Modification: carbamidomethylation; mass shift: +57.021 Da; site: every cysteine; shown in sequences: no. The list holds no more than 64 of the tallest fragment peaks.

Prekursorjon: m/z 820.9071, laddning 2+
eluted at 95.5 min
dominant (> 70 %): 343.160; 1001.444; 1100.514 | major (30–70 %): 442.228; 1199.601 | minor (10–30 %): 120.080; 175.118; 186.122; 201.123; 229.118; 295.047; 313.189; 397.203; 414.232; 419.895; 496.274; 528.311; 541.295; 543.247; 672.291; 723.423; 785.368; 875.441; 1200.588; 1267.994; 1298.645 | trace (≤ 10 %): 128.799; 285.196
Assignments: 175.118 (y1+) | 201.123 (a2+) | 229.118 (b2+) | 313.189 (internal NVV) | 343.160 (b3+) | 414.232 (a4+) | 442.228 (b4+) | 541.295 (b5+) | 543.247 (y4+) | 672.291 (y5+) | 785.368 (y6+) | 1001.444 (y8+) | 1100.514 (y9+) | 1199.601 (y10+) | 1298.645 (y11+)
Ranking: {"DLNVVVSELEACHR": "99%"}
Precursor mass error: +0.5 ppm; Matched intensity: 77%; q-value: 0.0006

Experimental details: Recorded for this sample: organism: bacterioplankton community (unclassified bacteria); material: seawater, 0.2-3 µm filter fraction (free-living bacteria); setting: coastal North Sea, 1 m depth, spring phytoplankton bloom; time: sampling day 7; time of day: 9 pm (late); fraction: gel slice 20. Digestion was done with trypsin. Instrument and fragmentation method: Q Exactive, HCD.